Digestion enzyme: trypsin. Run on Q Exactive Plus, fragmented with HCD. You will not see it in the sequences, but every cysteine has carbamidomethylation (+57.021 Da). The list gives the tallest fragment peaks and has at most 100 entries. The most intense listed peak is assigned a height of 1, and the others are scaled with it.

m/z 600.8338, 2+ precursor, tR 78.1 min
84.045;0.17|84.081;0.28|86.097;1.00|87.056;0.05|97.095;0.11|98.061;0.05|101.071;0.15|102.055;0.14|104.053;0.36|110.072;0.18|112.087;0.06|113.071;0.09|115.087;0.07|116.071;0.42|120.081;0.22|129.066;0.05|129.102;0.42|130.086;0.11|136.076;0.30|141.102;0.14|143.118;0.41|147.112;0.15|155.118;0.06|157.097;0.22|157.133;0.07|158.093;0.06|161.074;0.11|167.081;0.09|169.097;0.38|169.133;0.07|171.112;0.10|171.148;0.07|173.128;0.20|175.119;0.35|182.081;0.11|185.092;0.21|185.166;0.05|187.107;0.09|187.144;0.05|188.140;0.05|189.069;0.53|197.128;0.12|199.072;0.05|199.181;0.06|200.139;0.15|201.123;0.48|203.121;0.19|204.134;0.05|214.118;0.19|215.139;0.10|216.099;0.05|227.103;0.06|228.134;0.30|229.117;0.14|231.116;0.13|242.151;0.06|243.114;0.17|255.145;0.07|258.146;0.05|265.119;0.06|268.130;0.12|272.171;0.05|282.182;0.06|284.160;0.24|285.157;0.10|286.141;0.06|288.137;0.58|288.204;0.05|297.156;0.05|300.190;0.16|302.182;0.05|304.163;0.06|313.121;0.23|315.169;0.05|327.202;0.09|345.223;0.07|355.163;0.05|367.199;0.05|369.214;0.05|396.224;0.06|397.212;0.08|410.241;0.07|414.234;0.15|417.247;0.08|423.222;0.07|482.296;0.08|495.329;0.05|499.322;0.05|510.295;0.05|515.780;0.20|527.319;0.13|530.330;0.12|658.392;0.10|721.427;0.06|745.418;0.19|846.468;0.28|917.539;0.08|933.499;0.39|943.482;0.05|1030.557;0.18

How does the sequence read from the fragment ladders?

Precursor neutral mass is 1199.653 Da (m/z 600.8338, charge state 2+).

Start at 19.018 (water plus a proton) and follow the y series from the C-terminus:
y1 175.119: +156.101 = R
y2 304.163: +129.044 = E
y3 417.247: +113.084 = L/I
y4 530.330: +113.083 = L/I
y5 658.392: +128.062 = Q
y6 745.418: +87.026 = S
y7 846.468: +101.050 = T
y8 933.499: +87.031 = S
y9 1030.557: +97.058 = P
Step from the final y ion to the whole peptide (MH+): 170.10 = maybe A + V, or G + L/I; order not shown

Sequence with mass gaps: [170.10 Da]PSTSQLLER. Mass does not tell L from I, so L stands for either.

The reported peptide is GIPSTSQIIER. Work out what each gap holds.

- GI: calculated 170.106, observed 170.10
The peptide's calculated mass is 1199.651 Da.

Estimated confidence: very high, 99%
Ions assigned: E-18 immonium at 84.045, L/I immonium at 86.097, Q immonium at 101.071, E immonium at 102.055, R-17 immonium at 112.087, a(2) at 143.118, y(1)-17 at 158.093, b(2) at 171.112, y(1) at 175.119, int(PST-18) at 268.130, int(PST) at 286.141, y(2) at 304.163, y(3) at 417.247, y(9)^2 at 515.780, y(4) at 530.330, y(5) at 658.392, y(6) at 745.418, y(7) at 846.468, y(8) at 933.499, y(9) at 1030.557